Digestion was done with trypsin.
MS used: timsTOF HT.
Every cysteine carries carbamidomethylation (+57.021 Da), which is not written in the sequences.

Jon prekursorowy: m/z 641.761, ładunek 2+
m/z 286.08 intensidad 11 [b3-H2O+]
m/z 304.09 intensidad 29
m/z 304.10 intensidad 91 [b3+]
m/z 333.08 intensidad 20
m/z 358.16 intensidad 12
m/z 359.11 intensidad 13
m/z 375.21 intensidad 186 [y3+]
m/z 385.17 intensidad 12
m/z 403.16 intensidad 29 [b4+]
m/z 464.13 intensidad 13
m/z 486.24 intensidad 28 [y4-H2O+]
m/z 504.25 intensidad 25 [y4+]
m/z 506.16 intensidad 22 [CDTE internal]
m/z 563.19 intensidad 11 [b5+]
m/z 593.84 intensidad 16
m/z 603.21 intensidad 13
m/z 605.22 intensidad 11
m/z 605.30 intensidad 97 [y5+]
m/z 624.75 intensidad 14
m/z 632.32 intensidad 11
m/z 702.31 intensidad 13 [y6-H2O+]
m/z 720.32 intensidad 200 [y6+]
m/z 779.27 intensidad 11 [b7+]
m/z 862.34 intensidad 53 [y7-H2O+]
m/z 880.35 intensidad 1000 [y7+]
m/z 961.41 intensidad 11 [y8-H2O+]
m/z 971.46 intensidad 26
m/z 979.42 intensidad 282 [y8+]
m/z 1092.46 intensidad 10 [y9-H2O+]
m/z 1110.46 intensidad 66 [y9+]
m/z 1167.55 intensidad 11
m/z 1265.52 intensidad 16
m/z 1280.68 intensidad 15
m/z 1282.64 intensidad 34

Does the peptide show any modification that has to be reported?
No, none to report.

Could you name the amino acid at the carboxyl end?
Lysine, K.

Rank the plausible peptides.
GDMVCDTEPMK 99%

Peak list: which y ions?
y3, y4, y5, y6, y7, y8 and y9.

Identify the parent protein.
Uncharacterized protein (D1631_16720, A0A3M7TK05), residues 274 to 284 (other genes whose proteins hold it: 1).